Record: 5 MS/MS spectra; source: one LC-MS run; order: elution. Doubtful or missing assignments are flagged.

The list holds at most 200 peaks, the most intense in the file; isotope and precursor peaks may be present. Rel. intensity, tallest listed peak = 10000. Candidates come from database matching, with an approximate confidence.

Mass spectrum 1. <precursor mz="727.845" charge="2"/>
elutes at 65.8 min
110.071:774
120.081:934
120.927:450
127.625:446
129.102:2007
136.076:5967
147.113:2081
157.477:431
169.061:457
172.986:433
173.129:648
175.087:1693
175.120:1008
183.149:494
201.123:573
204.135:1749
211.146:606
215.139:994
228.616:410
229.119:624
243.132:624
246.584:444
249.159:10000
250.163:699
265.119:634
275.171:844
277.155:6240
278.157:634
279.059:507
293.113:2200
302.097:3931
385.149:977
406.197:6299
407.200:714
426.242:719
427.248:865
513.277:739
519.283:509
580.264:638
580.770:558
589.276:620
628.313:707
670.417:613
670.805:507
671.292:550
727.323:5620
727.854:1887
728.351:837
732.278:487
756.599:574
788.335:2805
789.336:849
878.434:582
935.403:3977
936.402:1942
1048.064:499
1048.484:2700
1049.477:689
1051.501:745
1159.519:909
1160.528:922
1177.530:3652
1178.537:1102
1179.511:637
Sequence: LYELFC[Carbamidomethyl]DHTAGK with an M+1 precursor [0.99]
Modifications: carbamidomethylation on C6 | Chemical formula: C65H96N16O20S
Peaks accounted for: 110.07 [immonium H] | 120.08 [immonium F] | 129.10 [y1-H2O] | 136.08 [immonium Y] | 147.11 [y1] | 204.14 [y2] | 215.14 [internal EL-CO] | 243.13 [internal EL] | 249.16 [a2] | 250.16 [a2 isotope] | 265.12 [internal YE-CO] | 275.17 [y3] | 277.16 [b2] | 278.16 [b2 isotope] | 293.11 [internal YE] | 406.20 [b3] | 407.20 [b3 isotope] | 513.28 [y5] | 519.28 [b4] | 580.26 [y10-H2O++] | 580.77 [y10-H2O++ isotope] | 589.28 [y10++] | 628.31 [y6] | 670.81 [y11++] | 788.34 [y7] | 789.34 [y7 isotope] | 935.40 [y8] | 936.40 [y8 isotope] | 1048.48 [y9] | 1159.52 [y10-H2O] | 1160.53 [y10-H2O isotope] | 1177.53 [y10] | 1178.54 [y10 isotope] | 1179.51 [b9]

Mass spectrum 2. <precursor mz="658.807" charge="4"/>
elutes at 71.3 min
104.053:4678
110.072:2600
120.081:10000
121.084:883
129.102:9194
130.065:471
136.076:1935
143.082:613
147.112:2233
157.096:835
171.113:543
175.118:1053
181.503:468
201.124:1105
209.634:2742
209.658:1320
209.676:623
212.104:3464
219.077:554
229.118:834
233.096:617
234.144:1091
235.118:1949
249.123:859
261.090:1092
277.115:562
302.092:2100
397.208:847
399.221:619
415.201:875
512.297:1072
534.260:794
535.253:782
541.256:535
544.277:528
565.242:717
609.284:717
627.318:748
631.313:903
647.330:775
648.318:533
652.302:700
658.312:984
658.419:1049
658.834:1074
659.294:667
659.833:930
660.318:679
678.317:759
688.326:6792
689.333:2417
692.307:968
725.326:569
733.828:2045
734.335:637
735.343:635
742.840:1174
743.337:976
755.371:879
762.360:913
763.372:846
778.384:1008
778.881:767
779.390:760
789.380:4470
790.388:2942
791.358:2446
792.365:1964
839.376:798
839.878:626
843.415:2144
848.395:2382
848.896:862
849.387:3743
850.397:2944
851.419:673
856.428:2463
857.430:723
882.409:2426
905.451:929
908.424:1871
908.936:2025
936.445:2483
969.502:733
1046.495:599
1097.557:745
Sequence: HPEGSGIGFKEEDTPNFTGSFYSK with an M+1 precursor [0.99]
Modifications: none | Chemical formula: C118H167N29O40 | Source protein: Trifunctional UDP-glucose 4,6-dehydratase/UDP-4-keto-6-deoxy-D-glucose 3,5-epimerase/UDP-4-keto-L-rhamnose-reductase RHM1 (RHM1, Q9SYM5) | Species: Arabidopsis thaliana
Peaks accounted for: 110.07 [immonium H] | 120.08 [immonium F] | 121.08 [immonium F isotope] | 129.10 [y1-H2O] | 136.08 [immonium Y] | 147.11 [y1] | 171.11 [internal GI] | 212.10 [internal PN] | 234.14 [y2] | 235.12 [b2] | 249.12 [internal FT] | 397.21 [y3] | 544.28 [y4] | 565.24 [b6] | 631.31 [y5] | 678.32 [b7] | 688.33 [y6] | 689.33 [y6 isotope] | 692.31 [b13++] | 733.83 [b14-H2O++] | 734.34 [b14-H2O++ isotope] | 742.84 [b14++] | 743.34 [b14++ isotope] | 789.38 [y7] | 790.39 [y7 isotope] | 791.36 [b15++] | 839.38 [b16-H2O++] | 839.88 [b16-H2O++ isotope] | 848.40 [b16++] | 848.90 [b16++ isotope] | 882.41 [b9] | 936.45 [y8]

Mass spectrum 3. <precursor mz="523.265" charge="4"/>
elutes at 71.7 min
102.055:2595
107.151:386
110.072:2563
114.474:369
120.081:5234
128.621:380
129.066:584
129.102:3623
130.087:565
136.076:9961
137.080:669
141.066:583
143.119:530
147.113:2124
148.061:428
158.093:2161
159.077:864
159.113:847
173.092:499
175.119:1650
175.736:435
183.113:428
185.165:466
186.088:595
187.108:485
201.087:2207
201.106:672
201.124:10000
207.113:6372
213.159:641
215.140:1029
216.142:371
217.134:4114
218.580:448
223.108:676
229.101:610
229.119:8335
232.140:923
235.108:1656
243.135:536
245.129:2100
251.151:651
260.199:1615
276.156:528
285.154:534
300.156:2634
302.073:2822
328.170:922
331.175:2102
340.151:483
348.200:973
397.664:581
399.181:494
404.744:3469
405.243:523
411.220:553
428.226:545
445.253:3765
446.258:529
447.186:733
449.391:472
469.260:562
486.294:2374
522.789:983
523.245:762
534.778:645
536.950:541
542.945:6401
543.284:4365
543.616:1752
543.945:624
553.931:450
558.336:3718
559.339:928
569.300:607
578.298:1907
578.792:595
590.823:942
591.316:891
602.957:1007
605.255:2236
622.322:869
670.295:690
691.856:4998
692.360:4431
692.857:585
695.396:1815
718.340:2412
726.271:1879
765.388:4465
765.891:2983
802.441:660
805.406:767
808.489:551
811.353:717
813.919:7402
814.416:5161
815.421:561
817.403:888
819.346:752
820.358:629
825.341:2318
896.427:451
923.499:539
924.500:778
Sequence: VEAYPFSDEKDLHINVGR with an M+1 precursor [0.99]
Modifications: none | Chemical formula: C93H141N25O30
Peaks accounted for: 102.06 [immonium E] | 110.07 [immonium H] | 120.08 [immonium F] | 136.08 [immonium Y] | 137.08 [immonium Y isotope] | 158.09 [y1-NH3] | 173.09 [internal EA-CO] | 175.12 [y1] | 201.09 [internal EA] | 201.12 [a2] | 207.11 [internal AY-CO] | 217.13 [internal PF-CO] | 229.12 [b2] | 232.14 [y2] | 235.11 [internal AY] | 245.13 [internal PF] | 251.15 [internal LH] | 300.16 [b3] | 348.20 [y6++] | 404.74 [y7++] | 405.24 [y7++ isotope] | 428.23 [y4-NH3] | 445.25 [y4] | 446.26 [y4 isotope] | 447.19 [internal PFSD] | 542.95 [y14+++] | 543.28 [y14+++ isotope] | 543.62 [y14+++ 2nd isotope] | 558.34 [y5] | 559.34 [y5 isotope] | 590.82 [y10++] | 691.86 [y12++] | 692.36 [y12++ isotope] | 692.86 [y12++ 2nd isotope] | 695.40 [y6] | 765.39 [y13++] | 765.89 [y13++ isotope] | 805.41 [y14-NH3++] | 808.49 [y7] | 813.92 [y14++] | 814.42 [y14++ isotope] | 923.50 [y8] | 924.50 [y8 isotope]

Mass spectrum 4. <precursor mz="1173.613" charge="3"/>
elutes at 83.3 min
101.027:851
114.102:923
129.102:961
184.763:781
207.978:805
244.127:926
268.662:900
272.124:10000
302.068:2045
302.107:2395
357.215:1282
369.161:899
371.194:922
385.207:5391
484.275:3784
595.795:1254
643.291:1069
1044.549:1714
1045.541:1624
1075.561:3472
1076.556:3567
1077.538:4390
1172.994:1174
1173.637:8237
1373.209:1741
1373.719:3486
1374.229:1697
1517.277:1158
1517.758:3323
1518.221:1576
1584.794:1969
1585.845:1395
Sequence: GDVIVNSSPVESVHVDVAKPGVVVVGDAEGSEELK with an M+2 precursor [0.50] or GDVIVN[Deamidated]SSPVESVHVDVAKPGVVVVGDAEGSEELK with an M+1 precursor [0.05]
The 1 Da shift has two readings: isotope or deamidation.
Peaks accounted for (best match): 129.10 [y1-H2O] | 244.13 [a3] | 272.12 [b3] | 357.22 [a4] | 371.19 [internal SSPV] | 385.21 [b4] | 484.28 [b5] | 1373.21 [y27++] | 1373.72 [y27++ isotope] | 1374.23 [y27++ 2nd isotope] | 1517.28 [y30++] | 1584.79 [y16]

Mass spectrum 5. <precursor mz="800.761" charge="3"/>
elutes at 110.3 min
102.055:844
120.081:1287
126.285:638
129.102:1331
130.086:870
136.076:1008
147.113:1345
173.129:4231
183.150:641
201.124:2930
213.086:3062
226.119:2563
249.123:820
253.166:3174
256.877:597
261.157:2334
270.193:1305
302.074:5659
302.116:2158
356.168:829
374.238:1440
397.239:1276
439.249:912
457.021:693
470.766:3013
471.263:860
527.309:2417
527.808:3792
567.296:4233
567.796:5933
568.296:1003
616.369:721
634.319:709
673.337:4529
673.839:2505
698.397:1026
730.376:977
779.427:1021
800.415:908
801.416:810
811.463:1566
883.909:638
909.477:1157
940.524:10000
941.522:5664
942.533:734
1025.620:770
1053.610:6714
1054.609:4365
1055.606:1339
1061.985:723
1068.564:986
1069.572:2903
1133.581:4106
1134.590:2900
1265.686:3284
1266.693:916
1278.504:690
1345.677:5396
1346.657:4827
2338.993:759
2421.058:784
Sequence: LRPPFSLEIPDPQEYLELNK with an M+2 precursor [0.50] or LRPPFSLELPDPQEYLELNK with an M+2 precursor [0.50]
The I/L forms fit the peaks equally well.
Peaks accounted for (best match): 102.06 [immonium E] | 120.08 [immonium F] | 129.10 [y1-H2O] | 130.09 [y1-NH3] | 136.08 [immonium Y] | 147.11 [y1] | 173.13 [internal SL-CO] | 201.12 [internal SL] | 213.09 [internal PD] | 226.12 [internal PQ] | 253.17 [b2-NH3] | 261.16 [y2] | 270.19 [b2] | 374.24 [y3] | 397.24 [b7-H2O++] | 470.77 [b8++] | 471.26 [b8++ isotope] | 527.31 [b9++] | 527.81 [b9++ isotope] | 567.30 [y9++] | 567.80 [y9++ isotope] | 568.30 [y9++ 2nd isotope] | 616.37 [y5] | 673.34 [y11++] | 673.84 [y11++ isotope] | 698.40 [b6] | 779.43 [y6] | 940.52 [b8] | 941.52 [b8 isotope] | 942.53 [b8 2nd isotope] | 1025.62 [a9] | 1053.61 [b9] | 1054.61 [b9 isotope] | 1055.61 [b9 2nd isotope] | 1069.57 [b18++] | 1133.58 [y9] | 1134.59 [y9 isotope] | 1265.69 [b11] | 1266.69 [b11 isotope] | 1345.68 [y11]

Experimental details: The sample is from Arabidopsis thaliana. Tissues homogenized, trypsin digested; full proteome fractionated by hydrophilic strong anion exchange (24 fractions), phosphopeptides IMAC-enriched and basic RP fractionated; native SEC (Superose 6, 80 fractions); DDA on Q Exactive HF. Digestion: trypsin. Acquisition: HCD on Q Exactive HF.